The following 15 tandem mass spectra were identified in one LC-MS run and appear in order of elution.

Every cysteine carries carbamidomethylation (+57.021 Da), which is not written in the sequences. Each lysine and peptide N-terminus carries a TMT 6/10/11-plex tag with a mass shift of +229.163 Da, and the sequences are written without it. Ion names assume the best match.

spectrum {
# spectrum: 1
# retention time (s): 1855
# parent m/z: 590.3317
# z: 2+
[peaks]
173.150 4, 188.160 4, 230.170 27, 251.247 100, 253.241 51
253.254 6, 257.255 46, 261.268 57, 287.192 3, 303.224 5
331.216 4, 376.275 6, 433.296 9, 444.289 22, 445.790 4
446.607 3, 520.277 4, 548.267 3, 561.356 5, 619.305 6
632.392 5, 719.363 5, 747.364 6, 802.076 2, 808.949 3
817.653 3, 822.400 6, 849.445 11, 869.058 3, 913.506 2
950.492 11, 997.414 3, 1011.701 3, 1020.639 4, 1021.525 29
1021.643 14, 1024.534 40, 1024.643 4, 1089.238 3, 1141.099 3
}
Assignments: 230.170 cleaved tag | 849.445 y6 | 433.296 y2 | 619.305 b4 | 747.364 b5 | 376.275 y1 | 632.392 y4 | 561.356 y3 | 303.224 a1 | 520.277 a3 | 331.216 b1 | 548.267 b3
Best hit: TGCAQGK (90%)
Modifications: only the fixed ones | Chemical formula: C43[13C]8H88N12[15N]2O15S | Share of listed intensity explained: 17%

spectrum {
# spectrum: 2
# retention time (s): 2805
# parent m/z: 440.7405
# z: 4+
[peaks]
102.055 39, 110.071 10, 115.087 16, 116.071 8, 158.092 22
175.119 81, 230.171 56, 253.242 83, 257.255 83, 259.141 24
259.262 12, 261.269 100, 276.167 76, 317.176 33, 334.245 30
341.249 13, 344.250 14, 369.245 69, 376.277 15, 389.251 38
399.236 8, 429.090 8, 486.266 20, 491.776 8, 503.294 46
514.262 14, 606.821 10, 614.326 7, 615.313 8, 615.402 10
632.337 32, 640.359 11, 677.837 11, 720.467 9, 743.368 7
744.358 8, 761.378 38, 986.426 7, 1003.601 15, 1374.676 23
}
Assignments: 175.119 y1 | 276.167 y2 | 230.171 cleaved tag | 503.294 y4 | 102.055 imm E | 389.251 y3 | 761.378 y6 | 632.337 y5 | 259.141 y2-NH3 | 1374.676 y11 | 158.092 y1-NH3 | 486.266 y4-NH3 | 677.837 b9-NH3^2 | 640.359 b4-NH3 | 491.776 b6-NH3^2 | 615.313 y5-NH3 | 744.358 y6-NH3 | 614.326 y5-H2O | 743.368 y6-H2O
Best hit: RPSSWREENITR (99%)
Modifications: only the fixed ones | Chemical formula: C72[13C]4H123N24[15N]O23 | Share of listed intensity explained: 49%

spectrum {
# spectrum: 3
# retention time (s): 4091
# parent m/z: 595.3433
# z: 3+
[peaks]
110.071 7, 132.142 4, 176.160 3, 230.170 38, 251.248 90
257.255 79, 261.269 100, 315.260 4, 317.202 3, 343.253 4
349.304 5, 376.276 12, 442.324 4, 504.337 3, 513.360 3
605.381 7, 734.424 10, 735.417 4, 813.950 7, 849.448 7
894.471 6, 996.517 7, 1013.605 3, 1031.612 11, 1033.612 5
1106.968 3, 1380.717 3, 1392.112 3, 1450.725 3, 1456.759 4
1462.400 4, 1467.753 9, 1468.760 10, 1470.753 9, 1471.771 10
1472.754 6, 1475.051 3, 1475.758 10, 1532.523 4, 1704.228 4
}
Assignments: 230.170 cleaved tag | 376.276 y1 | 734.424 y4 | 605.381 y3 | 849.448 y5 | 996.517 y6 | 504.337 y2 | 317.202 b1
Best hit: SNKFDETQK (90%)
Modifications: only the fixed ones | Chemical formula: C70[13C]12H133N16[15N]3O24 | Share of listed intensity explained: 17% | Protein match: Uncharacterized protein (MGAL_10B038345, A0A8B6E769) | Residues: 126-134

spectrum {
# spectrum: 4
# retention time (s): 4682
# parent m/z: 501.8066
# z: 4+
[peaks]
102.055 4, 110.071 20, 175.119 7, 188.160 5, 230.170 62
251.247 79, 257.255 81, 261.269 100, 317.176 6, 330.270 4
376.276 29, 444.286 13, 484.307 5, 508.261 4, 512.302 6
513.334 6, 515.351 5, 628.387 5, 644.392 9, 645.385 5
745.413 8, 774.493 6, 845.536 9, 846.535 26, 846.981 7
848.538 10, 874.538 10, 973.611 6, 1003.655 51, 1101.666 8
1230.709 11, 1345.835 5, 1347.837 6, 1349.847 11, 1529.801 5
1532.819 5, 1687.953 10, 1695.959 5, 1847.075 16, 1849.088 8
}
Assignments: 230.170 cleaved tag | 376.276 y1 | 1230.709 b7 | 874.538 b4 | 644.392 y3-NH3 | 1101.666 b6 | 973.611 b5 | 515.351 y2-NH3 | 102.055 imm E
Best hit: SKAEVQELERK (90%)
Modifications: only the fixed ones | Chemical formula: C79[13C]12H157N20[15N]3O26 | Share of listed intensity explained: 21% | Protein match: Myosin heavy chain (MGAL_10B062845, A0A8B6EPW8) | Residues: 396-406

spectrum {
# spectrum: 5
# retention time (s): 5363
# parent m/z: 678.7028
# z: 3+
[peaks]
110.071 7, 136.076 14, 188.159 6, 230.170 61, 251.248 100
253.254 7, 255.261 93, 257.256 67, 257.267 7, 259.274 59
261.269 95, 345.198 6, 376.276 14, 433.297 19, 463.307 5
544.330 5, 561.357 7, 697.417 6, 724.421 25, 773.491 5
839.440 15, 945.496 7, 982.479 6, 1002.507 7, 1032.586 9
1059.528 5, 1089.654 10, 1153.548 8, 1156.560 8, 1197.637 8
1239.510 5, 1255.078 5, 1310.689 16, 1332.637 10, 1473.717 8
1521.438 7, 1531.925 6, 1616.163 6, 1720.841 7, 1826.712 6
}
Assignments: 230.170 cleaved tag | 724.421 y4 | 433.297 y2 | 1310.689 b8 | 839.440 y5 | 136.076 imm Y | 376.276 y1 | 1332.637 y10 | 1032.586 b6 | 1473.717 b9 | 561.357 y3 | 1002.507 y6 | 345.198 b1 | 544.330 y3-NH3 | 1059.528 y7 | 773.491 b3
Best hit: DKAAMGYDYQGK (99%)
Modifications: only the fixed ones | Chemical formula: C82[13C]12H147N18[15N]3O26S | Share of listed intensity explained: 29% | Protein match: Cortactin (MGAL_10B060792, A0A8B6BP95) | Residues: 231-242

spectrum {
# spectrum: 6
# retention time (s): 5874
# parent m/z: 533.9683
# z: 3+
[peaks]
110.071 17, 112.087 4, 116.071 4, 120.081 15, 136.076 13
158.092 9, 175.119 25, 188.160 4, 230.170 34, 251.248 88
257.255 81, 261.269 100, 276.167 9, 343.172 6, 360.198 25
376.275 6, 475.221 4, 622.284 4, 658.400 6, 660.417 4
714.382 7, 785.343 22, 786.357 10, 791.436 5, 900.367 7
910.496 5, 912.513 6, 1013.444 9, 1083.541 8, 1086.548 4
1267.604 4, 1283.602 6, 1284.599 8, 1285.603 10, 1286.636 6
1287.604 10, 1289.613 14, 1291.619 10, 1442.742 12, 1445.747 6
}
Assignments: 175.119 y1 | 360.198 y3 | 785.343 y6 | 120.081 imm F | 136.076 imm Y | 158.092 y1-NH3 | 1013.444 y8 | 900.367 y7 | 343.172 y3-NH3 | 622.284 y5 | 475.221 y4 | 112.087 imm R-NH3
Best hit: KLDYFDNAR (99%)
Modifications: only the fixed ones | Chemical formula: C67[13C]8H116N16[15N]2O20 | Share of listed intensity explained: 23% | Protein match: Amphiphysin (MGAL_10B030409, A0A8B6E4C0) | Residues: 72-80

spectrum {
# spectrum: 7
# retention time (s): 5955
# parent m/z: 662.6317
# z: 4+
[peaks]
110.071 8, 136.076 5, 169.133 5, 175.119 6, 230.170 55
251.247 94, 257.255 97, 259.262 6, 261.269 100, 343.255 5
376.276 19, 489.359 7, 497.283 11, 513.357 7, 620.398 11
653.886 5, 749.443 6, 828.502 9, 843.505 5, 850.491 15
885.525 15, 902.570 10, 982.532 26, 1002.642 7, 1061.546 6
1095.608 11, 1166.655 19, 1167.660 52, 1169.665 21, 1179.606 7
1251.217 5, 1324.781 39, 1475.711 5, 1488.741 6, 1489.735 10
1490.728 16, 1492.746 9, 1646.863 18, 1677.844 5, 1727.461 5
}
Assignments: 230.170 cleaved tag | 376.276 y1 | 1646.863 y12 | 850.491 y5 | 620.398 y3 | 902.570 b4 | 489.359 y2 | 749.443 y4
Best hit: EKVSVPVDTNNRTEMLK (90%)
Modifications: only the fixed ones | Chemical formula: C106[13C]12H202N27[15N]3O35S | Share of listed intensity explained: 18% | Protein match: T-complex protein 1 subunit gamma (MGAL_10B045518, A0A8B6E7D7) | Residues: 128-144

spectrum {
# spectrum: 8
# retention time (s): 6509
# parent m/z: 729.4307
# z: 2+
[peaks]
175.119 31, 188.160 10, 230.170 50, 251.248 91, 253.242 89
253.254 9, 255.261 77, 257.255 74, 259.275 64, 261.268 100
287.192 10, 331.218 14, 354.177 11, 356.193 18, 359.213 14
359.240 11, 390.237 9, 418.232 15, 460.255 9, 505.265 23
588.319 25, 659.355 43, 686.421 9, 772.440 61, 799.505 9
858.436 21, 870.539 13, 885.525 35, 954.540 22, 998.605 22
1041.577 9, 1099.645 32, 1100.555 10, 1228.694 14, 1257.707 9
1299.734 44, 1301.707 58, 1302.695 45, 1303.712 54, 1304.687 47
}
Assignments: 772.440 b5 | 230.170 cleaved tag | 659.355 b4 | 885.525 b6 | 1099.645 y10 | 175.119 y1 | 588.319 b3 | 998.605 b7 | 356.193 y3-NH3 | 331.218 a1 | 359.213 b1 | 870.539 y8 | 799.505 y7 | 686.421 y6
Best hit: ETQALILSPTR (99%)
Modifications: only the fixed ones | Chemical formula: C61[13C]4H113N16[15N]O20 | Share of listed intensity explained: 29% | Protein match: RNA helicase (MGAL_10B070386, A0A8B6CGZ2) | Residues: 94-104
Probable second peptide in the scan: GMSPQQLEAIR (2+, m/z 729.90): 359.240 y3 | 418.232 b2 | 505.265 b3 | 858.436 b6 | 954.540 y8 | 1100.555 b8

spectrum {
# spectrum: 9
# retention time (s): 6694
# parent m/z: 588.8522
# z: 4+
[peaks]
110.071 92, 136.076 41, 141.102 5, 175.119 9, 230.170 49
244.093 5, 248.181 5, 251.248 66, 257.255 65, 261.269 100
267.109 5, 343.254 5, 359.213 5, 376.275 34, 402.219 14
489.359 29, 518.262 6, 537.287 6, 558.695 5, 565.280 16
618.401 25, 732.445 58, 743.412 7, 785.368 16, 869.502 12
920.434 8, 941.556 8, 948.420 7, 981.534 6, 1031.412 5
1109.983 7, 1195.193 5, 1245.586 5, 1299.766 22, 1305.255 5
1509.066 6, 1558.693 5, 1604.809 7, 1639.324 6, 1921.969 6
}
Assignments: 110.071 imm H | 732.445 y4 | 230.170 cleaved tag | 376.275 y1 | 489.359 y2 | 618.401 y3 | 1299.766 b7 | 869.502 y5 | 359.213 b1
Best hit: ELKDQLNIAHNELK (99%)
Modifications: only the fixed ones | Chemical formula: C96[13C]12H181N24[15N]3O30 | Share of listed intensity explained: 41% | Protein match: Nucleoprotein TPR (MGAL_10B042944, A0A8B6CXG1) | Residues: 580-593

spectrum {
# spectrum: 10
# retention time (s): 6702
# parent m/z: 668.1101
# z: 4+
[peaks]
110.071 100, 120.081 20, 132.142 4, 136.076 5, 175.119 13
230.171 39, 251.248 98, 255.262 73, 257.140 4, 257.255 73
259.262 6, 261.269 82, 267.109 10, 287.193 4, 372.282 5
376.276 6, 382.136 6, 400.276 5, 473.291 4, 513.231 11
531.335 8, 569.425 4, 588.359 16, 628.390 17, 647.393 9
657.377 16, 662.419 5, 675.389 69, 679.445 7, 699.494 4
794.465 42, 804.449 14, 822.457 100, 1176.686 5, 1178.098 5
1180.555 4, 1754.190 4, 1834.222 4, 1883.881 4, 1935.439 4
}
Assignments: 794.465 y4 | 230.171 cleaved tag | 120.081 imm F | 628.390 b4 | 175.119 y1 | 679.445 y3 | 400.276 b2 | 662.419 y3-NH3 | 372.282 a2 | 287.193 b1
Best hit: GLIDKDIENDCSGDFKR (90%)
Modifications: only the fixed ones | Chemical formula: C106[13C]12H192N27[15N]3O37S | Share of listed intensity explained: 17% | Protein match: Annexin (MGAL_10B023205, A0A8B6D3G0) | Residues: 195-211

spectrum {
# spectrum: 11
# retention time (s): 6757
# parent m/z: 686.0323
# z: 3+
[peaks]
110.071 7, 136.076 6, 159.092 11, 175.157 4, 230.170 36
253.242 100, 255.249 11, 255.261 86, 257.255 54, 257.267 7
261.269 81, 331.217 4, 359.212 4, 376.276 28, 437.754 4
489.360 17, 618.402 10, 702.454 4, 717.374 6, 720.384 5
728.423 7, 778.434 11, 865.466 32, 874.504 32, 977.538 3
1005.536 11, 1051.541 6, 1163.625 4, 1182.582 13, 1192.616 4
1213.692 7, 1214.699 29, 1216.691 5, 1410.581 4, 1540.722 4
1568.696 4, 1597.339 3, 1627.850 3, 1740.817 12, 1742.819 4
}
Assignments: 230.170 cleaved tag | 874.504 b4 | 865.466 y5 | 376.276 y1 | 489.360 y2 | 1182.582 y7 | 159.092 imm W | 1005.536 b5 | 778.434 y4 | 618.402 y3 | 1051.541 y6 | 702.454 b2 | 437.754 b4^2
Best hit: KDGDMWSCEIK (99%)
Modifications: only the fixed ones | Chemical formula: C81[13C]12H149N18[15N]3O26S2 | Share of listed intensity explained: 32% | Protein match: Uncharacterized protein (MGAL_10B077548, A0A8B6G9E9) | Residues: 46-56

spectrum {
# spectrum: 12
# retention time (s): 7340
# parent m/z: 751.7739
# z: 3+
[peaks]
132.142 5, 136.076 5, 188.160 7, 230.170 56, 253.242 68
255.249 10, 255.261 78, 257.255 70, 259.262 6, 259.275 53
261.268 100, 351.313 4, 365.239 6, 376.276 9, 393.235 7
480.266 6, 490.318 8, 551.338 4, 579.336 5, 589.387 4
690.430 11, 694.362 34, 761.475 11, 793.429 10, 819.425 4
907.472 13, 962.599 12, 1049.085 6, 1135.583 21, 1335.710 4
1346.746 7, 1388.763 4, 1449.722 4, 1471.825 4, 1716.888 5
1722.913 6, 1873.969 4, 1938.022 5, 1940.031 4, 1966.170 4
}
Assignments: 230.170 cleaved tag | 694.362 b4 | 1135.583 b8 | 907.472 b6 | 690.430 y4 | 761.475 y5 | 793.429 b5 | 376.276 y1 | 490.318 y2 | 393.235 b1 | 480.266 b2 | 365.239 a1 | 579.336 b3 | 136.076 imm Y | 589.387 y3 | 551.338 a3
Best hit: YSVDVNLDKATVNK (99%)
Modifications: only the fixed ones | Chemical formula: C92[13C]12H172N21[15N]3O30 | Share of listed intensity explained: 31% | Protein match: 60S ribosomal protein L27 (MGAL_10B017705, A0A8B6CM15) | Residues: 85-98

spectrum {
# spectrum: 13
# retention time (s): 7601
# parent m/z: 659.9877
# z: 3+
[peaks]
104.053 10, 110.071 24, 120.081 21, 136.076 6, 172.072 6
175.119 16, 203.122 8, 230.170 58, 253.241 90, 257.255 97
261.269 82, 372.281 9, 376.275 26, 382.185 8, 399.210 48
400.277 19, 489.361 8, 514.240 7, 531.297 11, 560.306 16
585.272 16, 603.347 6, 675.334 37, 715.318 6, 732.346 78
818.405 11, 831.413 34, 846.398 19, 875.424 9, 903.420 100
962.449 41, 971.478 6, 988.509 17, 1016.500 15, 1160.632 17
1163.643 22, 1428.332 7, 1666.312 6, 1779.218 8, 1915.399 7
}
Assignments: 903.420 b7 | 732.346 b5 | 230.170 cleaved tag | 399.210 y3 | 962.449 y8 | 675.334 b4 | 831.413 y7 | 110.071 imm H | 120.081 imm F | 400.277 b2 | 846.398 b6 | 988.509 a8 | 560.306 b3 | 175.119 y1 | 585.272 y5 | 1016.500 b8 | 818.405 a6 | 104.053 imm M | 875.424 a7 | 372.281 a2 | 382.185 y3-NH3 | 514.240 y4 | 172.072 GN internal | 715.318 y6-NH3
Best hit: GLCDGNGIMVFADHSR (99%)
Modifications: only the fixed ones | Chemical formula: C80[13C]4H133N24[15N]O26S2 | Share of listed intensity explained: 61% | Protein match: MORN repeat-containing protein 4 (MGAL_10B035086, A0A8B6GRF6) | Residues: 44-59

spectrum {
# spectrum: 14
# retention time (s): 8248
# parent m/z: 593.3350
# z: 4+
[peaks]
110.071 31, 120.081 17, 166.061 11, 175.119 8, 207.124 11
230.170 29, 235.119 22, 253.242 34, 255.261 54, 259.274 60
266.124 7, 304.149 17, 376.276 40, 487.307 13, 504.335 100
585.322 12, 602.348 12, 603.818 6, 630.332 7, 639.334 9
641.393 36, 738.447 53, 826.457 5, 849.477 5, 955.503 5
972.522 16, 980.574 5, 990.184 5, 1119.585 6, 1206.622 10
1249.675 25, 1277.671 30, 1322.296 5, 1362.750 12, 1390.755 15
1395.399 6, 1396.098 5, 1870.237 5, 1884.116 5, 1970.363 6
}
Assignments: 504.335 y2 | 738.447 y4 | 376.276 y1 | 641.393 y3 | 110.071 imm H | 1277.671 b9 | 230.170 cleaved tag | 1249.675 a9 | 235.119 PH internal | 120.081 imm F | 1390.755 b10 | 487.307 y2-NH3 | 602.348 b3 | 585.322 b3-NH3 | 1362.750 a10 | 207.124 PH-CO internal | 1206.622 b8 | 639.334 b9^2 | 266.124 HQ internal | 630.332 b9-H2O^2 | 603.818 b8^2 | 826.457 b5-NH3 | 955.503 b6-NH3 | 980.574 y6 | 849.477 y5-H2O
Best hit: RTDLQEFSALLEPHQK (99%)
Modifications: only the fixed ones | Chemical formula: C100[13C]8H174N26[15N]2O31 | Share of listed intensity explained: 68% | Protein match: COP9 signalosome complex subunit 4 (MGAL_10B001516, A0A8B6CLS4) | Residues: 138-153

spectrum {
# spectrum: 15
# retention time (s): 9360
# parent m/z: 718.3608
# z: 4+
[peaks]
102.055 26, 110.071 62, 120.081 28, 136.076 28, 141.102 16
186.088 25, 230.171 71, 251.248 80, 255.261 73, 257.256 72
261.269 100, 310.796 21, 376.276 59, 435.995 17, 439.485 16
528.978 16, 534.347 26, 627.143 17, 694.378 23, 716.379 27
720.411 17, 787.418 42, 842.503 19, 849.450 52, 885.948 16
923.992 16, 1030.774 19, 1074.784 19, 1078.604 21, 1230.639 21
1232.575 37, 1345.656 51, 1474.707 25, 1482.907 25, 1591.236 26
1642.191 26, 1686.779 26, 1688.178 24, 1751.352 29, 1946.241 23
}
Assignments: 230.171 cleaved tag | 110.071 imm H | 376.276 y1 | 1345.656 b11 | 787.418 b6 | 1232.575 b10 | 136.076 imm Y | 120.081 imm F | 716.379 b5 | 102.055 imm E | 534.347 y3 | 694.378 y4
Best hit: TAEGQAMAENIHAFAYLECSAK (90%)
Modifications: only the fixed ones | Chemical formula: C119[13C]8H198N30[15N]2O39S2 | Share of listed intensity explained: 36% | Protein match: Ras homolog gene family, member A (MGAL_10B047072, A0A8B6G0T3) | Residues: 141-162

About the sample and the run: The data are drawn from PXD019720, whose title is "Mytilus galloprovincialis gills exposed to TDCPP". Source organism: Mytilus galloprovincialis. Conditions of this sample: run type: fraction series; material: gills; mixed conditions: control, solvent control (acetone) and TDCPP 10 µg/L at 7 and 28 days; extract: high pH reversed-phase peptide fraction; fraction: fraction 5. Digestion of the proteins employed trypsin. Instrument of acquisition: LTQ Orbitrap Elite.